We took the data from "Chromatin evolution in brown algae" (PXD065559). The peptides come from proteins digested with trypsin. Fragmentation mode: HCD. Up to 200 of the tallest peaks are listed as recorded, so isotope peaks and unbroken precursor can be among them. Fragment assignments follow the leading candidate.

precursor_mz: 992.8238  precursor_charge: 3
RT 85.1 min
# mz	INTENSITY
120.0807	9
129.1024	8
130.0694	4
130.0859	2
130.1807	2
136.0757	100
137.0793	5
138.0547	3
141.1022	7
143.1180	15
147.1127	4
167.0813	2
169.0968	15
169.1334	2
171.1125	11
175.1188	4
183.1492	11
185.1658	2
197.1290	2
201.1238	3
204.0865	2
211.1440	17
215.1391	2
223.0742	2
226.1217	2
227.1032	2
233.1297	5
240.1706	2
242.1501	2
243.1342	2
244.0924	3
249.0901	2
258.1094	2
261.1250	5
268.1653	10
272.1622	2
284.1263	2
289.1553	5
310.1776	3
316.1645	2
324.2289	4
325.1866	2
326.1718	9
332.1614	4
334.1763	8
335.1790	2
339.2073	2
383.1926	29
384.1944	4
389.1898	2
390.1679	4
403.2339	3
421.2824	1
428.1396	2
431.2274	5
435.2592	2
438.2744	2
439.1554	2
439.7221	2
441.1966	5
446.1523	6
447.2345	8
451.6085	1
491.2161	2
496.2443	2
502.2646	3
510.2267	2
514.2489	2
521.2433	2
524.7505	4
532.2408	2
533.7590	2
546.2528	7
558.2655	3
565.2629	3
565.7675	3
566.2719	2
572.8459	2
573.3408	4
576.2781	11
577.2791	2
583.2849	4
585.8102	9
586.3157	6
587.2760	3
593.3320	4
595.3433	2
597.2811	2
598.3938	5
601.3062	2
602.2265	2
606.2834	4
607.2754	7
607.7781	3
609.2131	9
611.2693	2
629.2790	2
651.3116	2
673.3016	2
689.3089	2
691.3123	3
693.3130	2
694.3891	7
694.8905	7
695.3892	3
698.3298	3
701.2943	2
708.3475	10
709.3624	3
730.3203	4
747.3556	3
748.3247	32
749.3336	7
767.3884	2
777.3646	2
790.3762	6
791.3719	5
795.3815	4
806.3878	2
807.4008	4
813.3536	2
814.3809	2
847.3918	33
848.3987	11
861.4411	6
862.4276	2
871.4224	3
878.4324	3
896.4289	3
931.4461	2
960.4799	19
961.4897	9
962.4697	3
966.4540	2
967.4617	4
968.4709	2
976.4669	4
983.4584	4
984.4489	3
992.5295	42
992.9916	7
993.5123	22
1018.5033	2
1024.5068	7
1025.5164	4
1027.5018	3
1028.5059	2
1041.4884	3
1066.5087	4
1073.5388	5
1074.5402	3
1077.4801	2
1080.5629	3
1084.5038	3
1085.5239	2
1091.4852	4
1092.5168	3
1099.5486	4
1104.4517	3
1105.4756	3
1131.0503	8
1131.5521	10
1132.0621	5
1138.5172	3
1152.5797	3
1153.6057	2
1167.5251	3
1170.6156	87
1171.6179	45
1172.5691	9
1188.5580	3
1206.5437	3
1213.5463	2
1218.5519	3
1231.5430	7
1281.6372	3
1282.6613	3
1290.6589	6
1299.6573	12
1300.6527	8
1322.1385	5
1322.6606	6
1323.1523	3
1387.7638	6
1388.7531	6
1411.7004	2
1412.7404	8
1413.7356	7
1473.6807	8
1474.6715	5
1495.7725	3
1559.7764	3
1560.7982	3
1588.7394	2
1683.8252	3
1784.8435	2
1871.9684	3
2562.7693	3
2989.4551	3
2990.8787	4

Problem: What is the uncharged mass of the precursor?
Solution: It is 2975.450 Da, since (m/z − 1.00728) × 3 gives that value.

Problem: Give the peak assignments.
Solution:
ion	m/z
y_1	147.1127
y_2	310.1776
y_3	447.2345
y_4	576.2781
y_6	748.3247
y_7	847.3918
y_8	960.4799
y_10	1170.6156
y_10²⁺	585.8102
y_11	1299.6573
y_12	1412.7404
y_13	1559.7764
y_20²⁺	1131.0503
y_21²⁺	1188.5580
y_24²⁺	1322.1385
b_2	171.1125
b_3	334.1763
b_4	431.2274
b_5	502.2646
y_1-H2O	129.1024
y_1-NH3	130.0859
y_4-H2O	558.2655
y_6-H2O	730.3203
y_11-H2O	1281.6372
y_13-CH4SO	1495.7725
b_3-H2O	316.1645
a_2	143.1180
a_4	403.2339
internal PA-CO	141.1022
internal PA	169.0968
internal PL-CO	183.1492
internal PL	211.1440
internal LQ[Deamidated]-CO	215.1391
internal Q[Deamidated]P	227.1032
internal YP-CO	233.1297
internal LQ[Deamidated]	243.1342
internal TM[Oxidation]	249.0901
internal YP	261.1250
internal PAV	268.1653
internal PLI	324.2289
internal DPL	326.1718
internal YPA	332.1614
internal PAVD	383.1926
internal M[Oxidation]LQ[Deamidated]	390.1679
internal GDEH	439.1554
internal DPLD	441.1966
internal TM[Oxidation]LQ[Deamidated]	491.2161
internal PLDST	514.2489
internal PAVDPL	593.3320
internal PLIVGD	595.3433
Imm-Y	136.0757
Imm-Y iso1	137.0793
b_3 iso1	335.1790
internal PAVD iso1	384.1944
y_4 iso1	577.2791
y_10²⁺ iso1	586.3157
y_6 iso1	749.3336
y_7 iso1	848.3987
y_8 iso1	961.4897
y_20²⁺ iso1	1131.5521
y_20²⁺ iso2	1132.0621
y_10 iso1	1171.6179
y_11 iso1	1300.6527
y_12 iso1	1413.7356

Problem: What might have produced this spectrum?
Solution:
1. GIYPAVDPLDSTSTM[Oxidation]LQ[Deamidated]PLIVGDEHYK: 0.99

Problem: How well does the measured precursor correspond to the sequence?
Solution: We calculate m/z 992.8231, so the error is +0.7 ppm.

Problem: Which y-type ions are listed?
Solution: y1, y2, y3, y4, y6, y7, y8, y10, y11, y12, y13, y20, y21 and y24.